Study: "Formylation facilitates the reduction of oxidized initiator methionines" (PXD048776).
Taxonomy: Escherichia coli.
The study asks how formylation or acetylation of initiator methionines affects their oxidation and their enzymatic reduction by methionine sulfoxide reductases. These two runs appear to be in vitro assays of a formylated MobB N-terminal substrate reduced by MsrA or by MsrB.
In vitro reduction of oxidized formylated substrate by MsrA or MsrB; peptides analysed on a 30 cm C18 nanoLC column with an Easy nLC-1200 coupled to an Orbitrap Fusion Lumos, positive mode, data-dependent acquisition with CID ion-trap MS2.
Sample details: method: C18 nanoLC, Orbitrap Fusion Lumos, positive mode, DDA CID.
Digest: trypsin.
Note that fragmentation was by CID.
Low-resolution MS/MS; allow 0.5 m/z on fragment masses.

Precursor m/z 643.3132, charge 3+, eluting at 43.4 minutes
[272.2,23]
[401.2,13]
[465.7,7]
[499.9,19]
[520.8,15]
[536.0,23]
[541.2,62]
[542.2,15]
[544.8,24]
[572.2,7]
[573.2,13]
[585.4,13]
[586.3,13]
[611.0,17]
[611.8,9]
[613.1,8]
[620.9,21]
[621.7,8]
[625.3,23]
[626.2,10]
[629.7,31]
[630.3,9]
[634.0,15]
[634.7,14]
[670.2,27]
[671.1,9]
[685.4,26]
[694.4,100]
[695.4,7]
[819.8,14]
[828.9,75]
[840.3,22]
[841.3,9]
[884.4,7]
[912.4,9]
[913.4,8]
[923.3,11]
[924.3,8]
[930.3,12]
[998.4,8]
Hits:
1) RADQIQW[Dioxidation]SAGIEPGDPR (40%)
Neutral mass: 1926.918 Da
Ions assigned:
[272.2,23] y2
[401.2,13] unknown
[465.7,7] b7++
[499.9,19] y10++
[520.8,15] unknown
[536.0,23] unknown
[541.2,62] y5
[542.2,15] y5 M+1
[544.8,24] b9++
[572.2,7] unknown
[573.2,13] b10++
[585.4,13] unknown
[586.3,13] unknown
[611.0,17] unknown
[611.8,9] unknown
[613.1,8] unknown
[620.9,21] b11-H2O++
[621.7,8] unknown
[625.3,23] unknown
[626.2,10] unknown
[629.7,31] b11++
[630.3,9] unknown
[634.0,15] unknown
[634.7,14] unknown
[670.2,27] y6
[671.1,9] y6 M+1
[685.4,26] b12-H2O++
[694.4,100] b12++
[695.4,7] unknown
[819.8,14] b15-H2O++
[828.9,75] b15++
[840.3,22] y8
[841.3,9] y8 M+1
[884.4,7] unknown
[912.4,9] b7-H2O
[913.4,8] unknown
[923.3,11] unknown
[924.3,8] unknown
[930.3,12] b7
[998.4,8] y10